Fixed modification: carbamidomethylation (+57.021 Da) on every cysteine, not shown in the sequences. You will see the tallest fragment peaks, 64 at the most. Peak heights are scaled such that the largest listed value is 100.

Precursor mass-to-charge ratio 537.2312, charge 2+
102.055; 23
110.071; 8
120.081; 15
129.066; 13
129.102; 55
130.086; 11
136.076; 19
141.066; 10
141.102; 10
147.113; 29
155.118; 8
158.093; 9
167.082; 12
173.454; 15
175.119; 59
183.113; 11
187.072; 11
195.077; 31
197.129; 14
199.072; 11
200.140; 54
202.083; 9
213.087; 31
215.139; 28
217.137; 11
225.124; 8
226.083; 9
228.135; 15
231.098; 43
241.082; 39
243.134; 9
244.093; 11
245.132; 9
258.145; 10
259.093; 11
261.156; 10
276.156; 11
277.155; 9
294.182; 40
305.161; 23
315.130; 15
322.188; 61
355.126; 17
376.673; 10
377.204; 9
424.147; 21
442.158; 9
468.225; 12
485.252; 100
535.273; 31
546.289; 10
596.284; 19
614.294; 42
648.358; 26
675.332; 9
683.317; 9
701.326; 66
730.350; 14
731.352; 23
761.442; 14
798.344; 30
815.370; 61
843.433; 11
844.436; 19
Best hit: EENSEYFR
How sure: firm, 99%
PTMs: none; Elemental formula: C46H64N12O18; Calculated monoisotopic mass: 1072.4462 Da; Error: +1.6 ppm; Explained intensity: 50%; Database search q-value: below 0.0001; Order taken from the database: none
Peak identities:
| m/z | ion |
|---|---|
| 175.119 | y1 |
| 322.188 | y2 |
| 485.252 | y3 |
| 614.294 | y4 |
| 701.326 | y5 |
| 815.370 | y6 |
| 259.093 | b2 |
| 158.093 | y1-NH3 |
| 305.161 | y2-NH3 |
| 468.225 | y3-NH3 |
| 596.284 | y4-H2O |
| 683.317 | y5-H2O |
| 798.344 | y6-NH3 |
| 241.082 | b2-H2O |
| 355.126 | b3-H2O |
| 442.158 | b4-H2O |
| 102.055 | a1 |
| 231.098 | a2 |
| 202.083 | NS internal |
| 226.083 | EN-H2O internal |
| 244.093 | EN internal |
| 120.081 | imm. F |
| 136.076 | imm. Y |

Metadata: Taxon: Fusobacterium nucleatum subsp. nucleatum ATCC 23726. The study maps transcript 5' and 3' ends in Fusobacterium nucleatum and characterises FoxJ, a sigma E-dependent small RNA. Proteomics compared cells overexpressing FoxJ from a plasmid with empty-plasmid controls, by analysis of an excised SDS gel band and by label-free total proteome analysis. Recorded for this sample: strain: ATCC 23726; material: cells; genome: NZ_CP028109.1. The sample was digested using trypsin. Instrument used: Orbitrap Fusion. Fragmentation used: HCD.